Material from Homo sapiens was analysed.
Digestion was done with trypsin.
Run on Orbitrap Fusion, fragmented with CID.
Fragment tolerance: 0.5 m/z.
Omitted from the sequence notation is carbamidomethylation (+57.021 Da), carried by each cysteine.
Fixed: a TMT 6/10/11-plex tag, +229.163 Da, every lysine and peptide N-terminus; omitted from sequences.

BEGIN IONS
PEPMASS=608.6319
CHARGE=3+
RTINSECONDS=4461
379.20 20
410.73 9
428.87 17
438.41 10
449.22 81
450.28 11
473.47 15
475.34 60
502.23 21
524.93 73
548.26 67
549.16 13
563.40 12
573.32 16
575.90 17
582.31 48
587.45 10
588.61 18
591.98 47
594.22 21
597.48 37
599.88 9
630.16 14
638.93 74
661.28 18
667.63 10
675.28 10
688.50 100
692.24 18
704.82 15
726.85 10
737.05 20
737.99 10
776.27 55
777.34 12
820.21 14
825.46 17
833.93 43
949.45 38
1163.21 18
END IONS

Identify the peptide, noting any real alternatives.
EFGEQEVDLVNCR [99%]

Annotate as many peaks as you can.
y7(2+) = 438.41, y3 = 449.22, y3 iso1 = 450.28, b6(2+) = 475.34, b7(2+) = 524.93, y4 = 548.26, y4 iso1 = 549.16, b3 = 563.40, b8-H2O(2+) = 573.32, b8(2+) = 582.31, b9(2+) = 638.93, y5 = 661.28, b10(2+) = 688.50, b4 = 692.24, y6 = 776.27, y6 iso1 = 777.34, b5 = 820.21, b12(2+) = 825.46, b6 = 949.45